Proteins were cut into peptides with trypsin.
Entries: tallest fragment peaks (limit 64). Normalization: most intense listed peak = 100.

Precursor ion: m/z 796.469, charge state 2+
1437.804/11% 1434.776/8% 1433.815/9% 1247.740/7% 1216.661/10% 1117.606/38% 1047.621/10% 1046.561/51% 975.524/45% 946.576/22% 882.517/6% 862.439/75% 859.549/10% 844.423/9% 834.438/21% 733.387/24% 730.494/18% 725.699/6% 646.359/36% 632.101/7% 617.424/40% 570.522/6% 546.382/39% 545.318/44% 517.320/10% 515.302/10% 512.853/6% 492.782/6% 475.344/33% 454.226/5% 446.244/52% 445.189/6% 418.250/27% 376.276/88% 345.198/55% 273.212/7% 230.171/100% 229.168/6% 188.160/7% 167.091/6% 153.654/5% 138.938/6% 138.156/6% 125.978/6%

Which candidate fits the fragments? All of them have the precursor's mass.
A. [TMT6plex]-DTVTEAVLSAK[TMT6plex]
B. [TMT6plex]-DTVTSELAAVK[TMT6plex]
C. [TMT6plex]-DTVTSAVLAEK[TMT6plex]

B - [TMT6plex]-DTVTSELAAVK[TMT6plex]. The b and y ions that match come to 9 for A, 19 for B and 11 for C.

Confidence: 99%
Peak identities:
ion	m/z
whole tag	230.171
b1	345.198
y1	376.276
a2	418.250
b2	446.244
y2	475.344
y8-H2O++	515.302
a3	517.320
b3	545.318
y3	546.382
y4	617.424
b4	646.359
y5	730.494
b5	733.387
a6	834.438
b6-H2O	844.423
y6	859.549
b6	862.439
y7	946.576
b7	975.524
b8	1046.561
y8	1047.621
b9	1117.606
b10	1216.661
y10	1247.740